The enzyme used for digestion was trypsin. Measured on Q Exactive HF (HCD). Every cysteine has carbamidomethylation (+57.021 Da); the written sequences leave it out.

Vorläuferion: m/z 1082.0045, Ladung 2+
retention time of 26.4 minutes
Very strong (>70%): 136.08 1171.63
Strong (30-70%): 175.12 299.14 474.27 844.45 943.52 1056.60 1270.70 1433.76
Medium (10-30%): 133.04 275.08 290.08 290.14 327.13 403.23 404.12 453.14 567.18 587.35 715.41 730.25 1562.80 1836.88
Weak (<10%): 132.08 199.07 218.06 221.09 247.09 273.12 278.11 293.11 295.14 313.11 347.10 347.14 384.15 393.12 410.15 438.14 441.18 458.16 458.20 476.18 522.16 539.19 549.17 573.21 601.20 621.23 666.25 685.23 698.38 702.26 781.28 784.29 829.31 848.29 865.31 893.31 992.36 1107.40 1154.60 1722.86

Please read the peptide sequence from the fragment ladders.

Taking the precursor at m/z 1082.0045 with its charge of 2+, we get a neutral mass of 2161.994 Da.

In the y series, reading runs from the C-terminus and begins at water plus a proton (19.018):
y1 175.12: +156.10 = R
y2 290.14: +115.02 = D
y3 403.23: +113.09 = L/I
y4 474.27: +71.04 = A
y5 587.35: +113.08 = L/I
y6 715.41: +128.06 = Q
y7 844.45: +129.04 = E
y8 943.52: +99.07 = V
y9 1056.60: +113.08 = L/I
y10 1171.63: +115.03 = D
y11 1270.70: +99.07 = V
y12 1433.76: +163.06 = Y
y13 1562.80: +129.04 = E
y(n) 1836.88: +274.08 = a gap that could be C(+57.02) + N
MH+ minus the last y ion: 326.12 = a mass that would fit Y + Y

Stepping through the b ions from the N-terminus, beginning from a proton (1.007):
b2 327.13: +326.12 = a mass that would fit Y + Y
b3 384.15: +57.02 = G
b4 441.18: +57.03 = G
b5 601.20: +160.02 = C(+57.02)
b6 730.25: +129.05 = E
b7 893.31: +163.06 = Y
b9 1107.40: +214.09 = a gap that could be D + V

The steps fix [326.12 Da]GGCEYVDLVEQLALDR, where a mass stands for residues that they leave open. Mass does not tell L from I, so L stands for either.

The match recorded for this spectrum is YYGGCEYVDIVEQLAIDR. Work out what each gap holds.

326.12 = YY (calculated 326.127)
Its calculated mass is 2161.999 Da, and the precursor gives 2161.994.

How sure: very strong, 99%
Identified fragments: 136.08 = Y immonium, 1171.63 = y10, 299.14 = a2, 943.52 = y8, 175.12 = y1, 1270.70 = y11, 844.45 = y7, 474.27 = y4, 1433.76 = y12, 1056.60 = y9, 290.14 = y2, 715.41 = y6, 275.08 = internal-GGC, 327.13 = b2, 403.23 = y3, 587.35 = y5, 133.04 = C(cam) immonium, 290.08 = internal-CE, 730.25 = b6, 1562.80 = y13, 404.12 = internal-GGCE, 1836.88 = y16, 453.14 = internal-CEY, 218.06 = internal-GC, 384.15 = b3, 278.11 = internal-YGG, 438.14 = internal-YGGC, 702.26 = a6, 893.31 = b7, 865.31 = a7, 698.38 = y6-NH3, 1107.40 = b9, 347.10 = internal-GCE, 1154.60 = y10-NH3, 441.18 = b4, 573.21 = a5, 221.09 = internal-YG, 293.11 = internal-EY, 273.12 = y2-NH3, 601.20 = b5